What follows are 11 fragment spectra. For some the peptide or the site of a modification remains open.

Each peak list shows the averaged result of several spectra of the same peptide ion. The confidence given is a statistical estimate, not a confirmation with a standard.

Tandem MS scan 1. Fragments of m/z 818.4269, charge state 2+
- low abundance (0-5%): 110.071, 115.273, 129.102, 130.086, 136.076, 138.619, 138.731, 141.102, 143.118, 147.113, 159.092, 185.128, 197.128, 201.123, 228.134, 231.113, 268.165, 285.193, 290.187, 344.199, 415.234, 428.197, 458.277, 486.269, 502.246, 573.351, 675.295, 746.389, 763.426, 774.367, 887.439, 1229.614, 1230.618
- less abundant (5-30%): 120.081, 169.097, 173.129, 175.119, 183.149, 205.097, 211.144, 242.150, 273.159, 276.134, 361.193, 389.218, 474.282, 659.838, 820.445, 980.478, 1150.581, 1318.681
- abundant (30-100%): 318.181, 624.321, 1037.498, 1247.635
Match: FGLAPLGC[Carbamidomethyl]GW[Trp->Kynurenin]VIWR - 0.99
Share of listed intensity explained: 85%
Fragment annotation: 1247.64 [y10], 318.18 [b3], 624.32 [y10²⁺], 1037.50 [y8], 205.10 [b2], 183.15 [int(PL-CO)], 1150.58 [y9], 120.08 [immonium F], 820.45 [y6], 980.48 [y7], 659.84 [y11²⁺], 175.12 [y1], 211.14 [int(PL)], 474.28 [y3], 1318.68 [y11], 242.15 [int(GLA)], 389.22 [b4], 169.10 [int(AP)], 573.35 [y4], 1230.62 [y10-NH3], 268.17 [int(PLG)], 675.30 [int(PLGC[Carbamidomethyl]GW[Trp->Kynurenin])], 141.10 [int(AP-CO)], 763.43 [y5], 159.09 [immonium W], 458.28 [a5], 428.20 [int(PLGC[Carbamidomethyl])], 486.27 [b5], 290.19 [a3], 185.13 [int(LA)]

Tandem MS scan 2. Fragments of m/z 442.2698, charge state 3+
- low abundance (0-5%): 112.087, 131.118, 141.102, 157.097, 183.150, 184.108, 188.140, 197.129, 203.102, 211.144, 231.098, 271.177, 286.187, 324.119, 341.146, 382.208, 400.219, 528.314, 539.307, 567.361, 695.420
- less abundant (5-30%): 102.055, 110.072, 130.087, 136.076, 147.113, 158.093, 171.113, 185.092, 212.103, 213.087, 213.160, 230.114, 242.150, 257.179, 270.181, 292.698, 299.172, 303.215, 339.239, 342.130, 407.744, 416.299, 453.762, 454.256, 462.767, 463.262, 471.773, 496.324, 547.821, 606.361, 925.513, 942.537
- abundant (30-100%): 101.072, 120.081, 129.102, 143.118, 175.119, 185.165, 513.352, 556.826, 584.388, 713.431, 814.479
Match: IVGLQTEAPLKR - 0.90
Share of listed intensity explained: 83%
Fragment annotation: 185.17 [a2], 814.48 [y7], 143.12 [int(GL-CO)], 513.35 [y4], 584.39 [y5], 175.12 [y1], 101.07 [immonium Q], 713.43 [y6], 556.83 [y10²⁺], 129.10 [int(VG-CO)], 463.26 [y8-NH3²⁺], 462.77 [y8-H2O²⁺], 171.11 [int(GL)], 213.16 [b2], 942.54 [y8], 925.51 [y8-NH3], 299.17 [int(GLQ)], 212.10 [int(QT-H2O)], 606.36 [y11²⁺], 102.06 [immonium E], 230.11 [int(QT)], 257.18 [y4²⁺], 270.18 [b3], 471.77 [y8²⁺], 213.09 [int(TE-H2O)], 496.32 [y4-NH3], 292.70 [y5²⁺], 242.15 [int(LQ)], 416.30 [y3], 303.22 [y2], 158.09 [y1-NH3], 547.82 [y10-H2O²⁺], 407.74 [y7²⁺], 339.24 [int(PLK)], 183.15 [int(PL-CO)], 528.31 [y9²⁺], 695.42 [y6-H2O], 157.10 [int(VG)], 400.22 [int(GLQT)], 286.19 [y2-NH3], 231.10 [int(TE)], 112.09 [immonium R-NH3], 567.36 [y5-NH3], 211.14 [int(PL)], 203.10 [int(TE-CO)]

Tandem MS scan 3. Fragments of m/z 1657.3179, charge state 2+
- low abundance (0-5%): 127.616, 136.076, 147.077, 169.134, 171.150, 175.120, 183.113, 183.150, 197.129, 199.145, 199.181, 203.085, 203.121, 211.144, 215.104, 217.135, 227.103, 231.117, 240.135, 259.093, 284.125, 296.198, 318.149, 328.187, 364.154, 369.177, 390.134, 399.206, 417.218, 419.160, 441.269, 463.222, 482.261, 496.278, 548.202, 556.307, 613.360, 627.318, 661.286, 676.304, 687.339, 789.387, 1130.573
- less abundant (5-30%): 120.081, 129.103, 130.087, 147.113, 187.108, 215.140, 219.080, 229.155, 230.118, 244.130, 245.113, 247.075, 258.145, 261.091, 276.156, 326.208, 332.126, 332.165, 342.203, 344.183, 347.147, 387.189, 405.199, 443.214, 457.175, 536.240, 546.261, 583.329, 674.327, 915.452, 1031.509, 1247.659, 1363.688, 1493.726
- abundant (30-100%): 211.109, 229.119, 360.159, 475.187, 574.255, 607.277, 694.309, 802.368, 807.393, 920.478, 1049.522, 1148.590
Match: M[Oxidation]SITKDQIIEAVAAM[Oxidation]SVMDVVELISAMEEK - 0.80
Fragment annotation: 694.31 [y6], 211.11 [int(VE-H2O)], 1148.59 [y10], 1049.52 [y9], 807.39 [y7], 229.12 [int(VE)], 920.48 [y8], 607.28 [y5], 536.24 [y4], 387.19 [y3-H2O], 247.08 [int(MD)], 276.16 [y2], 405.20 [y3], 1247.66 [y11], 258.15 [y2-H2O], 147.11 [y1], 129.10 [y1-H2O], 244.13 [int(KD)], 1493.73 [y13], 230.12 [int(VE) iso1], 1031.51 [y9-H2O], 187.11 [int(SV)], 215.14 [int(IT)], 130.09 [y1-NH3], 332.13 [int(AME)], 342.20 [int(VEL)], 219.08 [int(AM[Oxidation])], 443.21 [int(DVVE)], 261.09 [int(ME)], 419.16 [int(SAME)], 328.19 [int(VVE)], 231.12 [int(VM)], 676.30 [y6-H2O], 390.13 [int(MEE)], 259.09 [int(EE)], 318.15 [int(SVM)], 789.39 [y7-H2O], 203.12 [int(VM-CO)], 199.15 [int(VV)], 203.09 [int(AM)], 215.10 [int(DV)], 197.13 [int(IT-H2O)], 1130.57 [y10-H2O], 441.27 [int(VVEL)], 171.15 [int(VV-CO)]

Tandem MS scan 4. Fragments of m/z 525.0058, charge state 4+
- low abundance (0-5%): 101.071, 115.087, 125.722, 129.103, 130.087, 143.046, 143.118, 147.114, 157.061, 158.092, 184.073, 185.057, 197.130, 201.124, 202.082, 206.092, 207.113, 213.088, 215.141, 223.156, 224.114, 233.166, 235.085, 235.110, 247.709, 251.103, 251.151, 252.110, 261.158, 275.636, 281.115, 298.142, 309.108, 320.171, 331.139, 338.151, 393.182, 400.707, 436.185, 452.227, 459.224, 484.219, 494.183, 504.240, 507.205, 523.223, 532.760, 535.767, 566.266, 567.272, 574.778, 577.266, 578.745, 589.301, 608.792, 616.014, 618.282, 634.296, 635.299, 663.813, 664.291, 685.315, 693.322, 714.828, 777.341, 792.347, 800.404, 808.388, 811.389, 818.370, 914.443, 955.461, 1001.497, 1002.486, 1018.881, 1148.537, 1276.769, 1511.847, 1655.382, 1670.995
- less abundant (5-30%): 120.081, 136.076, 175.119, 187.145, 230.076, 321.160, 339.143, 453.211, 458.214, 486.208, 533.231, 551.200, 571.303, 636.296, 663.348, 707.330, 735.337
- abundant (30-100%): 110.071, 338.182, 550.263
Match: NDIEGLATLFSNHIPDYR + a sodium ion in place of a proton (+21.982 Da) (site open) - 0.99
Taxon: Escherichia coli
Fragment annotation: 338.18 [y2], 550.26 [y4], 110.07 [immonium H], 120.08 [immonium F], 175.12 [y1], 663.35 [y5], 636.30 [a6], 230.08 [b2], 187.15 [int(TL-CO)], 339.14 [int(SNH)], 453.21 [y3], 136.08 [immonium Y], 486.21 [int(FSNH)], 707.33 [a7], 551.20 [b5], 321.16 [y2-NH3], 533.23 [y4-NH3], 735.34 [b7], 800.40 [y6], 202.08 [a2], 158.09 [y1-NH3], 213.09 [int(PD)], 664.29 [b6], 452.23 [int(SNHI)], 574.78 [y9²⁺], 215.14 [int(TL)], 223.16 [int(HI-CO)], 818.37 [b8-H2O], 1001.50 [y8], 275.64 [y4²⁺], 436.19 [y3-NH3], 251.15 [int(HI)], 252.11 [int(NH)], 197.13 [int(TL-H2O)], 233.17 [int(LF-CO)], 400.71 [y6²⁺], 1002.49 [y8 iso1], 224.11 [int(NH-CO)], 320.17 [y2-H2O], 1148.54 [y9], 261.16 [int(LF)], 207.11 [int(FS-CO)], 494.18 [b4], 566.27 [y9-NH3²⁺], 914.44 [y7], 235.11 [int(FS)]

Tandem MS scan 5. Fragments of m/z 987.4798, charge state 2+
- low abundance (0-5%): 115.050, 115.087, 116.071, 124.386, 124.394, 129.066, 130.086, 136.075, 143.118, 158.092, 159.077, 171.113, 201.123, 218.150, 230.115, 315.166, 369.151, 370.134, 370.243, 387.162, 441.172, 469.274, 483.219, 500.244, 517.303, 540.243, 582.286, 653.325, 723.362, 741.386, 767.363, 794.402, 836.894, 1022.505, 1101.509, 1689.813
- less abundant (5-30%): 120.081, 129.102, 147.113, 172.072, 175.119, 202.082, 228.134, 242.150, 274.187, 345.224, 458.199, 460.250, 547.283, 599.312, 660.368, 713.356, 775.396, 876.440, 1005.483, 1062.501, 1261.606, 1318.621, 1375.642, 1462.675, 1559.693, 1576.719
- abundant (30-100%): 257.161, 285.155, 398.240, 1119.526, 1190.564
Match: [Carbamyl]-AGLINSGGAAGGETDLSDAVR - 0.99
Share of listed intensity explained: 88%; Taxon: Escherichia coli
Fragment annotation: 285.16 [b3], 1119.53 [y11], 1190.56 [y12], 257.16 [a3], 398.24 [b4], 345.22 [y3], 1375.64 [y15], 660.37 [y6], 175.12 [y1], 1576.72 [y17], 1062.50 [y10], 876.44 [y8], 547.28 [y5], 1318.62 [y14], 172.07 [b2], 1462.68 [y16], 1261.61 [y13], 460.25 [y4], 202.08 [int(NS)], 599.31 [b6], 775.40 [y7], 1559.69 [y17-NH3], 228.13 [int(IN)], 713.36 [b8], 1005.48 [y9], 274.19 [y2], 315.17 [int(INS)], 582.29 [b6-NH3], 143.12 [int(GL-CO)], 1101.51 [y11-H2O], 836.89 [y18-NH3²⁺], 1689.81 [y18], 201.12 [int(LS)], 129.07 [int(GA)], 370.24 [a4], 767.36 [b9-NH3], 171.11 [int(GL)], 158.09 [y1-NH3], 115.05 [b1]

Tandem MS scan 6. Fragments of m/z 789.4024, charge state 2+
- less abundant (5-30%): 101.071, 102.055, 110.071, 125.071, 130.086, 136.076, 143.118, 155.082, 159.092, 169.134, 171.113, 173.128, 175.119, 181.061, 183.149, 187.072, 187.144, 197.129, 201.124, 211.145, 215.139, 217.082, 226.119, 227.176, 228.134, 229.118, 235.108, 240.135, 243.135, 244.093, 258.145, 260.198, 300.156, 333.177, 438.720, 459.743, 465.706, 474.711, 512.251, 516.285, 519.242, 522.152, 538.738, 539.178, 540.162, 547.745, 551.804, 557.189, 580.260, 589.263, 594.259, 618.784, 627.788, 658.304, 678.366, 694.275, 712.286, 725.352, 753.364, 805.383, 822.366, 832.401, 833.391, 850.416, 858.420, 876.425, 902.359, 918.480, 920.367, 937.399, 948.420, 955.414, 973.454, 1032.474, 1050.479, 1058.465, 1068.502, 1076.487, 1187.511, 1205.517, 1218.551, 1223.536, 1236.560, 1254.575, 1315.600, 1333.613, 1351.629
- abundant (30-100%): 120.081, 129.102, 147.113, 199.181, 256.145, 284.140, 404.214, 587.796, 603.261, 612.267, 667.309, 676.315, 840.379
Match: LLPWIDGLLDAGEK with a potassium ion in place of a proton (+37.956 Da); the site is not settled - 0.99
Taxon: Escherichia coli
Fragment annotation: 199.18 [a2], 667.31 [y12-H2O²⁺], 676.32 [y12²⁺], 147.11 [y1], 404.21 [y4], 129.10 [y1-H2O], 840.38 [y8], 227.18 [b2], 1333.61 [y12-H2O], 130.09 [y1-NH3], 159.09 [immonium W], 1351.63 [y12], 1050.48 [y10-H2O], 822.37 [y8-H2O], 540.16 [y5-NH3], 512.25 [int(PWID)], 1236.56 [y11-H2O], 333.18 [y3], 102.06 [immonium E], 258.15 [y2-H2O], 1254.58 [y11], 627.79 [y11²⁺], 937.40 [y9-H2O], 618.78 [y11-H2O²⁺], 955.41 [y9], 1068.50 [y10], 557.19 [y5], 539.18 [y5-H2O]

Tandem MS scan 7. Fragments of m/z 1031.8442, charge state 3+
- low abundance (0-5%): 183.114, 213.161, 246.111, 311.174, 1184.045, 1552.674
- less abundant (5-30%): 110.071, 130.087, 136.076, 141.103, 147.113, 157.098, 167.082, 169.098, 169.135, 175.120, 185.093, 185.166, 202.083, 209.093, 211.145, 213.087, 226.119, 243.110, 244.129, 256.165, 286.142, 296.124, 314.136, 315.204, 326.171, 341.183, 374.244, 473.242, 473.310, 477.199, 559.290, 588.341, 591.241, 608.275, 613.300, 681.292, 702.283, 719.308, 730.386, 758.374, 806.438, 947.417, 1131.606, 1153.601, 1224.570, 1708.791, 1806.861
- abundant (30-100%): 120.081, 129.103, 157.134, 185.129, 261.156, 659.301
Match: LAAPSEYNQVEYFSNVKPDLFADVINK, carrying a sodium ion in place of a proton (+21.982 Da) at an undetermined site - 0.90
Taxon: Escherichia coli
Fragment annotation: 185.13 [b2], 129.10 [y1-H2O], 261.16 [y2], 157.13 [a2], 659.30 [int(PDLFAD)], 120.08 [immonium F], 136.08 [immonium Y], 147.11 [y1], 326.17 [int(PDL)], 1131.61 [y10], 244.13 [y2-NH3], 185.09 [int(PS)], 213.09 [int(PD)], 374.24 [y3], 256.17 [b3], 157.10 [int(PS-CO)], 473.31 [y4], 130.09 [y1-NH3], 1224.57 [b11], 169.10 [int(AP)], 286.14 [int(ADV)], 185.17 [int(VI-CO)], 473.24 [int(PDLF)], 167.08 [int(PS-H2O)], 141.10 [int(AP-CO)], 588.34 [y5], 341.18 [int(KPD)], 243.11 [int(NQ)], 806.44 [y7], 202.08 [int(SN)], 213.16 [int(VI)]

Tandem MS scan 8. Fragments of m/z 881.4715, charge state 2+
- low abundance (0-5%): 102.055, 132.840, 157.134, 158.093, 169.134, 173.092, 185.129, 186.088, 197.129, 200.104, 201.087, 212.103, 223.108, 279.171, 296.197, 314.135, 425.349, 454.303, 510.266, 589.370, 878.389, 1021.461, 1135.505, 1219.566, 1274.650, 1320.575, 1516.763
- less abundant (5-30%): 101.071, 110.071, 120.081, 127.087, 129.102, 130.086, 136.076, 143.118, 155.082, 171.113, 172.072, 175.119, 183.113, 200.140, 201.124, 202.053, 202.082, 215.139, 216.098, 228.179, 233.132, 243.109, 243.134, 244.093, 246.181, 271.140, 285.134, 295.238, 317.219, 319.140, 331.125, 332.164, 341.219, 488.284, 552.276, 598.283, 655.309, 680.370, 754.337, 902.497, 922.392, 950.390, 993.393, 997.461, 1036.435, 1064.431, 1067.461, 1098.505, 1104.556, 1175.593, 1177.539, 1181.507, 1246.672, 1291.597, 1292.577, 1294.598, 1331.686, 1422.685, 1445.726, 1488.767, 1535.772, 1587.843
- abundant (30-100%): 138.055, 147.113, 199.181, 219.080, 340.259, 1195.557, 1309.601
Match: ILLINPTDSDAVGNAVK and a sodium ion in place of a proton (+21.982 Da), position not fixed by the fragments - 0.99
Taxon: Escherichia coli
Fragment annotation: 199.18 [a2], 1195.56 [y12], 340.26 [b3], 1309.60 [y13], 147.11 [y1], 130.09 [y1-NH3], 129.10 [y1-H2O], 1422.69 [y14], 1104.56 [b10], 246.18 [y2], 1488.77 [a15], 341.22 [int(LIN)], 1292.58 [y13-NH3], 1175.59 [b11], 1535.77 [y15], 1098.51 [y11], 1177.54 [y12-H2O], 1246.67 [a12], 243.11 [int(GNA)], 172.07 [int(GN)], 317.22 [y3], 1331.69 [b13], 1445.73 [b14], 271.14 [int(VGN)], 1291.60 [y13-H2O], 598.28 [y12²⁺], 488.28 [y5], 171.11 [int(AV)], 143.12 [int(AV-CO)], 997.46 [y10], 655.31 [y13²⁺], 1516.76 [b15], 158.09 [int(NA-CO)], 186.09 [int(NA)], 314.14 [int(PTD)], 454.30 [int(LLIN)], 1274.65 [b12], 212.10 [int(NP)]

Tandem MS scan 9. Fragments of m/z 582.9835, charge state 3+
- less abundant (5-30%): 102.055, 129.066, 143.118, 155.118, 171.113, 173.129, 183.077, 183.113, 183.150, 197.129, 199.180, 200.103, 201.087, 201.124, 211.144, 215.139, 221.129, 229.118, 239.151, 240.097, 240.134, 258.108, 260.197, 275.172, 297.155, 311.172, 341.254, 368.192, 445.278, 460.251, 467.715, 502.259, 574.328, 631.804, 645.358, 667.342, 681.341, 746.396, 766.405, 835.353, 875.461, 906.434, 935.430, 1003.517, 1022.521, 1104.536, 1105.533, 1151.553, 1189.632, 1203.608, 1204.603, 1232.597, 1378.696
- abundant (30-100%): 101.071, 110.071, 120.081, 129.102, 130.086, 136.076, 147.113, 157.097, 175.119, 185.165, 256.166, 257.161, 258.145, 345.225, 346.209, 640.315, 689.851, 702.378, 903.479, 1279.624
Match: VGVIVGAEQQVAEVAQK plus a sodium ion in place of a proton (+21.982 Da), site not determined - 0.99
Taxon: Escherichia coli
Fragment annotation: 129.10 [a2], 147.11 [y1], 157.10 [b2], 256.17 [b3], 130.09 [y1-NH3], 258.15 [y2-NH3], 1279.62 [y12], 101.07 [immonium Q], 346.21 [y3], 257.16 [y2-H2O], 689.85 [y13²⁺], 640.32 [y12²⁺], 275.17 [y2], 645.36 [y6], 445.28 [y4], 102.06 [immonium E], 201.09 [int(AE)], 1378.70 [y13], 201.12 [int(EV-CO)], 171.11 [int(VA)], 200.10 [int(AQ)], 746.40 [y14²⁺], 129.07 [int(GA)], 1204.60 [y11-H2O], 1003.52 [b10], 875.46 [b9], 143.12 [int(VA-CO)], 681.34 [y13-NH3²⁺], 631.80 [y12-NH3²⁺], 229.12 [int(EV)], 183.08 [int(AE-H2O)]

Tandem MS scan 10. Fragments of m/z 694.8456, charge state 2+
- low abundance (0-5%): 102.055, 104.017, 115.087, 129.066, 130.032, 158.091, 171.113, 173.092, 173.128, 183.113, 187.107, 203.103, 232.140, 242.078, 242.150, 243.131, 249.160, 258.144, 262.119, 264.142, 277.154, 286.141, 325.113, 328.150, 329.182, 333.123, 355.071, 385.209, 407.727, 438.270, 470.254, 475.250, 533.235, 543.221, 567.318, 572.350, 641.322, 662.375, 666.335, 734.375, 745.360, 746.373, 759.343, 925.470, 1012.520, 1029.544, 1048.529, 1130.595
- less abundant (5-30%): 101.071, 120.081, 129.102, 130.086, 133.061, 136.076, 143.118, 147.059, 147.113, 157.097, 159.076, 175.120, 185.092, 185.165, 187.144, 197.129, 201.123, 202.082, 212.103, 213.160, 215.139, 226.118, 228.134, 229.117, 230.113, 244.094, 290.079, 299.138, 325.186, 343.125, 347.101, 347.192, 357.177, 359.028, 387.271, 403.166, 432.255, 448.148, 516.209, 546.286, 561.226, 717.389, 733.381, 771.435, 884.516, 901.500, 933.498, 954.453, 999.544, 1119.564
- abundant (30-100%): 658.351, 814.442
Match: [Propionamide]-TGC[Carbamidomethyl]DLLPETVGR - 0.99
Share of listed intensity explained: 27%; Taxon: Escherichia coli
Fragment annotation: 658.35 [y6], 771.44 [y7], 175.12 [y1], 999.54 [y9], 884.52 [y8], 432.26 [y4], 230.11 [b2], 212.10 [b2-H2O], 641.32 [y6-NH3], 173.09 [b1], 158.09 [y1-NH3], 328.15 [int(PET)], 102.06 [immonium E], 232.14 [y2], 258.14 [int(TVG)]

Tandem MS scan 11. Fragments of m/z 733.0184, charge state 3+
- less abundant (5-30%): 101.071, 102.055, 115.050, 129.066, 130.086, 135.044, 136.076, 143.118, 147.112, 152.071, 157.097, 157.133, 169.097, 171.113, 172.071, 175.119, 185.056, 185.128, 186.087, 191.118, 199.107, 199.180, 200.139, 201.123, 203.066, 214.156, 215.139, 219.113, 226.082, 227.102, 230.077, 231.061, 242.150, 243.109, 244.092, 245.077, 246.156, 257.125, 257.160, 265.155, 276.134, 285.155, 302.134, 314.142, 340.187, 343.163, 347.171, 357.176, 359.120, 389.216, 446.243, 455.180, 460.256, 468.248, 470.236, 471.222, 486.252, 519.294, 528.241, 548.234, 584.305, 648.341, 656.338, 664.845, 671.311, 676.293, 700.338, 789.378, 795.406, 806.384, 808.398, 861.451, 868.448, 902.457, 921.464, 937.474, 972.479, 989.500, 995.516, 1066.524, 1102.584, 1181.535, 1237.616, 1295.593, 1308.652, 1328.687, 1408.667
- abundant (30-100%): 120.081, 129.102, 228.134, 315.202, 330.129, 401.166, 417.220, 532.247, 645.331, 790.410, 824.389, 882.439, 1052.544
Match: DDVAFQIINDELY[Oxidation]LDGNAR - 0.99
Share of listed intensity explained: 59%
Fragment annotation: 417.22 [y4], 824.39 [y7], 645.33 [y6], 532.25 [y5], 330.13 [b3], 401.17 [b4], 228.13 [int(IN)], 120.08 [immonium F], 231.06 [b2], 276.13 [int(FQ)], 175.12 [y1], 359.12 [int(NDE)], 789.38 [b7], 937.47 [y8], 101.07 [immonium Q], 347.17 [int(AFQ)], 242.15 [int(QI)], 230.08 [int(ND)], 446.24 [int(VAFQ)], 548.23 [b5], 676.29 [b6], 186.09 [int(NA)], 143.12 [int(VA-CO)], 302.13 [a3], 806.38 [y7-H2O], 136.08 [immonium Y], 171.11 [int(VA)], 172.07 [int(GN)], 460.26 [int(AFQI)], 102.06 [immonium E], 1295.59 [y11], 245.08 [int(DE)], 219.11 [int(AF)], 214.16 [int(QI-CO)], 389.22 [int(FQI)], 246.16 [y2], 1181.54 [y10], 203.07 [a2], 343.16 [int(IND)], 200.14 [int(IN-CO)], 1066.52 [y9], 243.11 [int(GNA)], 1408.67 [y12], 191.12 [int(AF-CO)], 656.34 [y17³⁺], 902.46 [b8]

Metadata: The material is from Escherichia coli. Fragment ions were generated by HCD.